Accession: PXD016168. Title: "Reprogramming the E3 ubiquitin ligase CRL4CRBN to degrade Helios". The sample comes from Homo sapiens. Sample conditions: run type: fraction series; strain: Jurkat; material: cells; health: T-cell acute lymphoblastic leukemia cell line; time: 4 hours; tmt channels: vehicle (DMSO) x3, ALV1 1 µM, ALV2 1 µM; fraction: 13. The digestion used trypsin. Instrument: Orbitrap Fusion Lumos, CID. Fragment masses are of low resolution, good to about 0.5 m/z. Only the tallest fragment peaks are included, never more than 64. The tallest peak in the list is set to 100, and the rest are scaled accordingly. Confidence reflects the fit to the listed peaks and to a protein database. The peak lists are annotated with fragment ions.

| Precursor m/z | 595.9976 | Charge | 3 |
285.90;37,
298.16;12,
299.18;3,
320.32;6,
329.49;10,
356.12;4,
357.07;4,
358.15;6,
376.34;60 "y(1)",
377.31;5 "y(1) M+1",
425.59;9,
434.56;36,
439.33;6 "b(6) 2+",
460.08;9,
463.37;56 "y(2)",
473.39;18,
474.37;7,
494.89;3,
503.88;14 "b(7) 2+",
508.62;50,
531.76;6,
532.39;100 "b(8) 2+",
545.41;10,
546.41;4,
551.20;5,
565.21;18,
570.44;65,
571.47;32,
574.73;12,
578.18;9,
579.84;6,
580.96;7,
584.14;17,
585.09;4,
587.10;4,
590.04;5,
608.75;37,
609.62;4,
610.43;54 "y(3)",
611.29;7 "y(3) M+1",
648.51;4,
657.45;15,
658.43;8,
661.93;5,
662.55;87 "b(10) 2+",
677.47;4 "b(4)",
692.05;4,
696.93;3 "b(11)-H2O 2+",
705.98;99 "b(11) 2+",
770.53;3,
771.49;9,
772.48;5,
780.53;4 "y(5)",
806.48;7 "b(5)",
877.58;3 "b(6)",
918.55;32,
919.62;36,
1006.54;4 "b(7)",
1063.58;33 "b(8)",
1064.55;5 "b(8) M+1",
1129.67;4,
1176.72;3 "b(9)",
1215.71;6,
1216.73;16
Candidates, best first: {"(+229.16)-GYNIEAEGLFSK(+229.16)": "confident, 99%"}
Chemical formula: C76[13C]8H130N16[15N]2O24
Theoretical neutral mass: 1784.9714 Da
Precursor error: -0.3 ppm
Explained intensity: 48%
Bond coverage: 8 of 11
From protein: AFG1-like ATPase (AFG1L, Q8WV93)
Organism: Homo sapiens